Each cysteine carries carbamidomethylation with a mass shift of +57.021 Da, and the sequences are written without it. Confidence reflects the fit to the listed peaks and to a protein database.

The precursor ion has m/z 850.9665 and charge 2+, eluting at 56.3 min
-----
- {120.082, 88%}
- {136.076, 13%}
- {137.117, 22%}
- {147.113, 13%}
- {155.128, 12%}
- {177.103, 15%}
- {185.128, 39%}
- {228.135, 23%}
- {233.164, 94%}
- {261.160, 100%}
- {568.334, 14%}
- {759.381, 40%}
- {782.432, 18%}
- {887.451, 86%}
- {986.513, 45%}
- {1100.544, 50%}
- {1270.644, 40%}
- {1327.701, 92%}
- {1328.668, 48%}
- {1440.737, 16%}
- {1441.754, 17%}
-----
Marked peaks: 120.082 imm(F); 185.128 y1; 228.135 LN internal; 233.164 a2; 261.160 b2; 759.381 y7; 887.451 y8; 986.513 y9; 1100.544 y10; 1270.644 y12; 1327.701 y13; 1328.668 b13-H2O
Rank 1: LFIGGLNVQTSESGLR[Label:13C(6)15N(4)]
Match probability: 0.99
Mods: a heavy SILAC label on R16
Mass error: +3.1 ppm
Intensity explained: 84%
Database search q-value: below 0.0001
Measured neutral mass: 1699.918 Da

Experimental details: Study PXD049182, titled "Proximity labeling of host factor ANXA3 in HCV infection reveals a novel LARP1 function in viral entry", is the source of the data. Experimental condition: organism: Homo sapiens; hepatitis C virus; strain: Huh7.5; material: cell lysate streptavidin pull-down; extract: biotinylated proteins, streptavidin enrichment, in-gel trypsin digest. Digested with trypsin. Instrument = Q Exactive; fragmentation = HCD.